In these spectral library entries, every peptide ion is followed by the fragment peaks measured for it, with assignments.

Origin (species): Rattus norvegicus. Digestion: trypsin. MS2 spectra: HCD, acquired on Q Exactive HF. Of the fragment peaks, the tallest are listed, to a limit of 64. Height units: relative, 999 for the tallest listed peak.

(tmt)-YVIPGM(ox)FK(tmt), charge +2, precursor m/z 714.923
101.072 34
102.056 32
110.072 185
120.081 183 immonium F
136.076 77 immonium Y
175.120 80
211.144 37
230.171 406 cleaved tag
248.181 106
263.140 69
273.212 43
325.152 45
338.183 50
343.255 50
365.239 64 a1
376.276 222 y1
393.234 182 b1
418.251 139
436.602 43
460.280 39
463.309 86
473.332 55
483.959 38
492.304 283 b2
523.345 46 y2
577.395 44 a3
585.867 43
586.378 61
600.367 39
601.348 38
603.245 43
605.389 335 b3
614.373 190
630.290 34
654.398 49
671.401 140
682.423 87
682.923 999 parent-CH4SO^2
686.423 39
687.427 158
697.416 47
701.429 37
707.414 41
725.438 45
732.293 47
760.458 361 y5-CH4SO
772.479 96
816.446 47
817.423 37
824.456 157 y5
845.373 37
865.398 38
873.544 60 y6-CH4SO
883.984 36
886.440 38
904.450 58
935.563 44
972.619 32
1017.531 51
1207.712 42
1208.740 37
1209.724 36
1271.692 54
1274.679 38
Conf.: secure

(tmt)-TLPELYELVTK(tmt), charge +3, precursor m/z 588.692
102.055 103 immonium E
110.072 49
119.049 22
120.081 112
136.076 931 immonium Y
159.092 35
175.119 29
185.165 57 internal LV-CO
201.123 26 internal VT
213.160 24 internal LV
215.139 42 internal EL-CO
216.691 68
230.171 176 cleaved tag
243.135 35 internal EL
249.160 24 internal LY-CO
265.119 39 internal YE-CO
271.182 22
275.175 20
276.087 27
277.153 31 internal LY
293.113 213 internal YE
331.219 36 b1
335.702 27
343.254 24
375.271 21
376.276 619 y1
389.261 33
392.245 90
406.195 37 internal ELY
444.303 165 b2
473.328 25
473.777 75
476.320 44
477.324 999 y2
487.307 21
489.365 32
523.344 22 b3-H2O
538.301 21
549.326 27
558.390 30
572.362 24
575.393 21
576.393 489 y3
640.461 28
642.402 32 a4
656.378 39
669.397 19
670.399 512 b4
689.477 200 y4
732.394 26
755.494 59
782.478 30
783.483 774 b5
800.511 37 y5-H2O
818.521 77 y5
819.453 34
849.474 20
873.482 19
904.465 20
946.546 144 b6
981.579 20 y6
1047.593 27 a7
1075.589 297 b7
1188.672 51 b8
Conf.: secure